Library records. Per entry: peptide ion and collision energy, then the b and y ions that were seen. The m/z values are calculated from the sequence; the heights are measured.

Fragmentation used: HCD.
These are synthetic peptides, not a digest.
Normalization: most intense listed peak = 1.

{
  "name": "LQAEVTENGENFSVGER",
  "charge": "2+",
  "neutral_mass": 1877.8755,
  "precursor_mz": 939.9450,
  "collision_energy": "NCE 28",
  "moz": [175.119,242.150,304.162,313.187,361.183,442.230,460.251,541.298,547.283,642.346,669.800,694.352,719.334,771.388,808.395,819.374,883.403,885.431,937.437,994.459,1108.502,1185.538,1237.544,1332.607,1338.592,1419.639,1437.661,1566.703,1637.740],
  "RelativeIntensity": [0.110,0.870,0.060,0.370,0.580,0.480,0.180,0.240,0.320,0.070,0.020,0.180,0.020,0.080,0.290,0.060,0.060,0.050,0.140,0.500,0.590,0.020,0.400,0.050,1.000,0.030,0.320,0.090,0.190],
  "assignment": ["y1","b2","y2","b3","y3","b4","y4","b5","y5","b6","y12²⁺","y6","y13²⁺","b7","y7","y15²⁺","y16²⁺","b8","y8","y9","y10","b11","y11","b12","y12","b13","y13","y14","y15"]
}

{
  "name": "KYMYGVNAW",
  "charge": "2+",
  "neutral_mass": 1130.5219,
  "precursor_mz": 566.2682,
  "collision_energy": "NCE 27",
  "moz": [205.097,276.134,292.166,371.683,390.177,423.206,428.705,464.223,546.267,586.269,643.291,709.330,742.359,840.371,856.402,927.439],
  "RelativeIntensity": [1.000,0.320,0.040,0.020,0.090,0.180,0.030,0.110,0.020,0.190,0.150,0.050,0.420,0.050,0.430,0.810],
  "assignment": ["y1","y2","b2","b6²⁺","y3","b3","b7²⁺","b8²⁺","y5","b4","b5","y6","b6","y7","b7","b8"]
}

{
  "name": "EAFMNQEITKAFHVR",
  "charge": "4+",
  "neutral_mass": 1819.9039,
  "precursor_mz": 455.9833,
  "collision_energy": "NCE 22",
  "moz": [175.119,201.087,206.127,274.187,315.180,324.531,348.155,367.545,379.227,410.231,411.246,429.751,448.246,486.293,491.926,540.949,550.814,558.315,564.628,614.844,629.352,671.865,737.385,858.494],
  "RelativeIntensity": [0.027,0.055,0.014,0.027,0.014,0.027,0.014,0.014,0.055,0.123,0.041,0.151,1.000,0.137,0.877,0.425,0.260,0.027,0.027,0.123,0.068,0.356,0.068,0.014],
  "assignment": ["y1","b2","y3²⁺","y2","y5²⁺","y8³⁺","b3","y9³⁺","y6²⁺","y10³⁺","y3","y7²⁺","y11³⁺","y8²⁺","y12³⁺","y13³⁺","y9²⁺","y4","y14³⁺","y10²⁺","y5","y11²⁺","y12²⁺","y7"]
}

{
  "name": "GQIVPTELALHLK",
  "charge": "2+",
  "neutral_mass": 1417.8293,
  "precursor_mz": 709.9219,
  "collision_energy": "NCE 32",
  "moz": [147.113,186.087,260.197,299.171,397.256,398.240,510.340,511.306,560.840,581.377,694.461,823.504,924.551,1021.604,1022.588,1120.672,1233.757],
  "RelativeIntensity": [0.020,1.000,0.020,0.850,0.150,0.080,0.060,0.190,0.050,0.050,0.050,0.040,0.050,0.830,0.300,0.110,0.040],
  "assignment": ["y1","b2","y2","b3","y3","b4","y4","y9²⁺","y10²⁺","y5","y6","y7","y8","y9","b10","y10","y11"]
}

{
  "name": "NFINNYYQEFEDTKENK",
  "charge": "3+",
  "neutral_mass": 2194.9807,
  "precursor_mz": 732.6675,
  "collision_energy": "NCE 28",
  "moz": [147.113,261.156,262.119,310.174,367.688,375.203,390.198,505.743,518.293,570.264,603.289,619.341,634.294,715.825,734.368,766.352,797.357,854.378,863.411,903.902,911.400,967.942,968.423,1010.479,1041.476,1057.474,1139.521,1267.580,1430.643,1593.707,1707.750],
  "RelativeIntensity": [0.070,0.260,0.920,0.040,0.030,0.450,0.140,0.050,0.110,0.050,0.030,0.200,0.110,0.260,0.230,0.070,0.210,0.300,0.210,0.110,1.000,0.830,1.000,0.370,0.060,0.020,0.340,0.260,0.330,0.050,0.030],
  "assignment": ["y1","y2","b2","y5²⁺","y6²⁺","b3","y3","y8²⁺","y4","y9²⁺","b5","y5","y10²⁺","y11²⁺","y6","b6","y12²⁺","y13²⁺","y7","b14²⁺","y14²⁺","y15²⁺","b15²⁺","y8","y16²⁺","b8","y9","y10","y11","y12","y13"]
}

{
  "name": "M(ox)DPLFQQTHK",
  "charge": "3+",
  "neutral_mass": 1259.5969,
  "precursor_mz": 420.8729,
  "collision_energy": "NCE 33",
  "moz": [147.113,193.113,263.070,284.172,321.172,360.122,385.219,394.706,451.248,473.206,499.775,513.278,620.275,641.337,788.405,901.489],
  "RelativeIntensity": [0.648,0.037,0.537,0.778,0.056,0.389,0.741,0.370,0.259,0.333,0.537,0.389,0.074,0.407,1.000,0.333],
  "assignment": ["y1","y3²⁺","b2","y2","y5²⁺","b3","y3","y6²⁺","y7²⁺","b4","y8²⁺","y4","b5","y5","y6","y7"]
}

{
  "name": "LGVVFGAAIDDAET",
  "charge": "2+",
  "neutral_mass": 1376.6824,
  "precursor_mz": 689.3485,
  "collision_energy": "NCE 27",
  "moz": [120.066,171.113,249.108,270.181,369.250,516.318,573.340,644.377,663.283,715.414,828.498,943.525,1009.447,1058.552,1129.589],
  "RelativeIntensity": [0.940,0.370,0.240,1.000,0.390,0.200,0.220,0.380,0.080,0.520,0.230,0.090,0.220,0.400,0.320],
  "assignment": ["y1","b2","y2","b3","b4","b5","b6","b7","y6","b8","b9","b10","y10","b11","b12"]
}

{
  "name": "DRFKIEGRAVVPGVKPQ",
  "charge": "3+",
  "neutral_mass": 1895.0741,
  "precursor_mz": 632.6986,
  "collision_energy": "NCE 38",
  "moz": [147.076,244.129,272.135,372.224,501.778,537.296,547.299,554.335,586.830,625.367,636.365,713.402,762.936,789.425,826.983],
  "RelativeIntensity": [0.370,1.000,0.060,0.050,0.030,0.020,0.020,0.010,0.050,0.010,0.050,0.170,0.070,0.040,0.260],
  "assignment": ["y1","y2","b2","y3","b8²⁺","b9²⁺","b4","y11²⁺","b10²⁺","y6","b11²⁺","b13²⁺","b14²⁺","b6","b15²⁺"]
}

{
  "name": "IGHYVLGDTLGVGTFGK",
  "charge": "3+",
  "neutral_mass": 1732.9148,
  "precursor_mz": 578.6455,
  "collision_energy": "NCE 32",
  "moz": [147.113,171.113,204.134,304.674,308.172,351.203,389.727,428.222,452.250,471.235,478.745,509.272,570.303,608.340,665.362,683.388,740.409,778.446,855.436,879.493,956.484,1051.542,1126.589],
  "RelativeIntensity": [0.040,0.030,0.160,0.010,0.090,0.190,0.020,0.050,0.080,0.110,0.090,0.450,0.260,0.160,1.000,0.160,0.070,0.120,0.130,0.030,0.230,0.020,0.050],
  "assignment": ["y1","b2","y2","y6²⁺","b3","y3","y8²⁺","b8²⁺","y4","b4","b9²⁺","y5","b5","y6","y7","b6","b7","y8","b8","y9","b9","y11","b11"]
}

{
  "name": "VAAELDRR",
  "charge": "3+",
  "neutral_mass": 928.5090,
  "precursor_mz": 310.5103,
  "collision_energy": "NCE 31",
  "moz": [166.114,171.113,175.119,223.627,280.169,331.220,344.690,380.209,415.728,446.247,559.331,688.374],
  "RelativeIntensity": [0.880,0.080,0.510,0.040,0.270,0.200,0.130,0.620,1.000,0.030,0.030,0.020],
  "assignment": ["y2²⁺","b2","y1","y3²⁺","y4²⁺","y2","y5²⁺","y6²⁺","y7²⁺","y3","y4","y5"]
}

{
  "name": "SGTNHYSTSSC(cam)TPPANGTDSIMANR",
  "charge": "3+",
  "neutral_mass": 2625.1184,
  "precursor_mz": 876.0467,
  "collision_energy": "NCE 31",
  "moz": [175.119,289.162,360.199,491.239,497.210,604.324,623.796,642.251,660.274,672.322,691.356,747.306,806.383,848.353,907.430,935.385,964.452,1022.417,1078.495,1149.532,1182.448,1246.584,1283.496,1343.637],
  "RelativeIntensity": [0.050,0.020,0.040,0.080,0.070,0.020,0.120,0.030,0.150,1.000,0.170,0.070,0.050,0.050,0.060,0.030,0.170,0.050,0.170,0.100,0.030,0.270,0.100,0.190],
  "assignment": ["y1","y2","y3","y4","b5","y5","y12²⁺","b12²⁺","b6","y13²⁺","y6","b7","y7","b8","y8","b9","y9","b10","y10","y11","b11","y12","b12","y13"]
}

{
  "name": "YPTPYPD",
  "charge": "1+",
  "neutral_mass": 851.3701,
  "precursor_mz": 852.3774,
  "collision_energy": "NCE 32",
  "moz": [231.098,261.123,362.171,394.161,459.224,491.214,592.261,622.287,689.314],
  "RelativeIntensity": [1.000,0.270,0.220,0.090,0.100,0.180,0.050,0.160,0.060],
  "assignment": ["y2","b2","b3","y3","b4","y4","y5","b5","y6"]
}